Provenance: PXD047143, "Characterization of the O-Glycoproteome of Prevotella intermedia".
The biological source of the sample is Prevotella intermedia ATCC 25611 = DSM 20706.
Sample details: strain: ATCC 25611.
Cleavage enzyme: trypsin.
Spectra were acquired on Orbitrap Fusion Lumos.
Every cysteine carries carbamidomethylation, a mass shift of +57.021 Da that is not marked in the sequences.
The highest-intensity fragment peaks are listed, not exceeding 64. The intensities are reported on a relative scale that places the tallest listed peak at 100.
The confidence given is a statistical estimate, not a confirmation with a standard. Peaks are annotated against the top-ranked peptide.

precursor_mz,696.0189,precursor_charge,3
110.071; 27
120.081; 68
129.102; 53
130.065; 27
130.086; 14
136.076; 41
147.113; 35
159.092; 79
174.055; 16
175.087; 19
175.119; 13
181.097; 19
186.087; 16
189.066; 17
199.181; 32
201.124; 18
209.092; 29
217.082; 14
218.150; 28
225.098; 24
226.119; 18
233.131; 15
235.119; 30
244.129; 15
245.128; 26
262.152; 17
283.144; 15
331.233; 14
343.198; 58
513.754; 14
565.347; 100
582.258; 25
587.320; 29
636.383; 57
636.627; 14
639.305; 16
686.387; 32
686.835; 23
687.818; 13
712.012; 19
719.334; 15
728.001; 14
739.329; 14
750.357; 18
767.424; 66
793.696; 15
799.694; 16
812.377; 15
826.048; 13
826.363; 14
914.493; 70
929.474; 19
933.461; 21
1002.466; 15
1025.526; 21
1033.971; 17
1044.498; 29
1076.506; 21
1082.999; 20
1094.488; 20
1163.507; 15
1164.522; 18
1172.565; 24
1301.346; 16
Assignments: y1 at 147.113, y2 at 218.150, y3 at 331.233, y5 at 565.347, y6 at 636.383, y7 at 767.424, y8 at 914.493, b2 at 244.129, b3 at 343.198, b5 at 587.320, b6 at 686.387, b8 at 929.474, b9 at 1044.498, b10 at 1172.565, y1-H2O at 129.102, y1-NH3 at 130.086, y2-NH3 at 201.124, y9-NH3 at 1025.526, b2-H2O at 226.119, b9-H2O++ at 513.754, PH internal at 235.119, PF internal at 245.128, imm. H at 110.071, imm. F at 120.081
Interpretation: KDVPFVENDQFMAPHIAK [firm, 99%]
PTMs: none
Molecular formula: C95H144N24O27S
Calculated mass: 2085.0353 Da
Explained intensity: 52%
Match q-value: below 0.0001
Protein match: Histidine ammonia-lyase (hutH, A0A3R7XML0)
Taxon: Prevotella intermedia
Order not shown by the fragments: K1-D2, P4-F5, E7-N8, P14-H15